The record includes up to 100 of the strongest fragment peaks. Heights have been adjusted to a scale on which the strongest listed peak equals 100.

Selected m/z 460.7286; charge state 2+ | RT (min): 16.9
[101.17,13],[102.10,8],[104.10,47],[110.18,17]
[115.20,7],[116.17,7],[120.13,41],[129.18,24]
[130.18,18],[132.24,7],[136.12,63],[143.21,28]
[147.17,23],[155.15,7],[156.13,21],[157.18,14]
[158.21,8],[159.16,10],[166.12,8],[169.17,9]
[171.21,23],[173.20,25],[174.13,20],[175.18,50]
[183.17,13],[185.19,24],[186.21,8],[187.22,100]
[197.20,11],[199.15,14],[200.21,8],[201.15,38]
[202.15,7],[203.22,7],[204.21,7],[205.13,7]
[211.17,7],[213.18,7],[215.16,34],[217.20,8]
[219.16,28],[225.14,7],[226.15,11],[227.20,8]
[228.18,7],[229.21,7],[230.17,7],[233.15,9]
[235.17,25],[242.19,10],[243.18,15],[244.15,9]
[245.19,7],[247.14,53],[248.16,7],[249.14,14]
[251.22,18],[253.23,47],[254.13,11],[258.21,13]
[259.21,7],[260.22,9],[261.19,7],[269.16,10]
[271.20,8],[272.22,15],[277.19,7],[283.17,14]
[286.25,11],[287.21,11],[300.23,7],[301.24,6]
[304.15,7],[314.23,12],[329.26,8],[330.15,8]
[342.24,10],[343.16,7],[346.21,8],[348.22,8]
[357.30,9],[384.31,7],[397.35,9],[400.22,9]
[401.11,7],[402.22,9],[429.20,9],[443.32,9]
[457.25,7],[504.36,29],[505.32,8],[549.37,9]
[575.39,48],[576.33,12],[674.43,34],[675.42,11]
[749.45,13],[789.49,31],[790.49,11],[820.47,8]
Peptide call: MDVASLER
Estimated confidence: very strong
Modified residues: none | Mass error: -0.7 ppm | Share of listed intensity explained: 23% | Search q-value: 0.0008 | Protein: Larval-specific very high density lipoprotein precursor (726182, A0A7M6UWP8) | Protein positions: 370-377 | Specificity: one end was not made by the enzyme | Order taken from the database: S5-L6
Identified fragments:
m/z 175.18: y1
m/z 304.15: y2
m/z 504.36: y4
m/z 575.39: y5
m/z 674.43: y6
m/z 789.49: y7
m/z 247.14: b2
m/z 346.21: b3
m/z 286.25: y2-H2O
m/z 287.21: y2-NH3
m/z 229.21: b2-H2O
m/z 219.16: a2
m/z 505.32: y4 iso1
m/z 576.33: y5 iso1
m/z 675.42: y6 iso1
m/z 790.49: y7 iso1

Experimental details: Sampled organism(s): Apis mellifera. Hemolymph hemocytes pelleted, washed with EDTA-DPBS or EDTA-ABC, cell-surface shaving with trypsin 1 h at 37°C, supernatant further digested 16 h, Omix tip cleanup; nano LC (uPAC column) on Orbitrap Exploris 240, 60 min DDA shotgun. The sample: material: hemocytes; extract: cell-surface tryptic shaving peptides. The protease used was trypsin. Instrument: Orbitrap Exploris 240, HCD. Fragment m/z values are accurate only to about 0.5.